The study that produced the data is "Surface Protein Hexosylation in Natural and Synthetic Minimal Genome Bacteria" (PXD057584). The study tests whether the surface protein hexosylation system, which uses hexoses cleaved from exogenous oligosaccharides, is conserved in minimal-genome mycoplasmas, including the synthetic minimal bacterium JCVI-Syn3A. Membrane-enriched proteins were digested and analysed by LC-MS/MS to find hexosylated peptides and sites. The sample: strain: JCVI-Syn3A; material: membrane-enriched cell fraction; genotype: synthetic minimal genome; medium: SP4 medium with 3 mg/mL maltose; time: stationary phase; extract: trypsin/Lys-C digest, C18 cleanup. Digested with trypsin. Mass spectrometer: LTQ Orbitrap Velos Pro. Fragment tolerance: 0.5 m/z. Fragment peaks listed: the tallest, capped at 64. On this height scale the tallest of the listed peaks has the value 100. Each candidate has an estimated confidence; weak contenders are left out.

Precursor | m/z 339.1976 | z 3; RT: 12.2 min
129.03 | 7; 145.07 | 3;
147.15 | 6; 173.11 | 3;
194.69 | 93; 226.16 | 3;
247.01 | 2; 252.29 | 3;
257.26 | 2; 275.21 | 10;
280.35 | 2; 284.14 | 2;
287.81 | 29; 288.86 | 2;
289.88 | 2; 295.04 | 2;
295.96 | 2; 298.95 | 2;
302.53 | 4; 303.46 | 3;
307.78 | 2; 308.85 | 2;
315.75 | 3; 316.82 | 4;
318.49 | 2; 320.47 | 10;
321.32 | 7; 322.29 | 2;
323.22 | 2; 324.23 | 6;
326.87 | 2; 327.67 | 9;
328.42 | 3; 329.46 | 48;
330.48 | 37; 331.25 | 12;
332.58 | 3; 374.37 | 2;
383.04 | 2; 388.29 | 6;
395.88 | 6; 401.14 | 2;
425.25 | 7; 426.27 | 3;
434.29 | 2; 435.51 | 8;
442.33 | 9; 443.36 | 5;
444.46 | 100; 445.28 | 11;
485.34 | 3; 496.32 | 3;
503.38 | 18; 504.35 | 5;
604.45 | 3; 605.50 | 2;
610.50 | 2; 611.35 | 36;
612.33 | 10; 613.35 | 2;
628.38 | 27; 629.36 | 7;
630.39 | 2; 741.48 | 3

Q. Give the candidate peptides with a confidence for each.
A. KPSEADIKK (firm)

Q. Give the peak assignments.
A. {"y1 +K": 147.15, "y2 +K": 275.21, "y3 +I": 388.29, "y3^2": 194.69, "y4 +D": 503.38, "y4^2": 252.29, "y5^2 +A": 287.81, "y7^2 +SE": 395.88, "y8^2 +P": 444.46, "b2 +KP": 226.16, "b4 +SE": 442.33, "b6 +AD": 628.38, "b7 +I": 741.48, "b4-NH3": 425.25, "b5-NH3": 496.32, "b8^2 or y8-H2O^2": 435.51, "y4+i": 504.35, "b6+i": 629.36}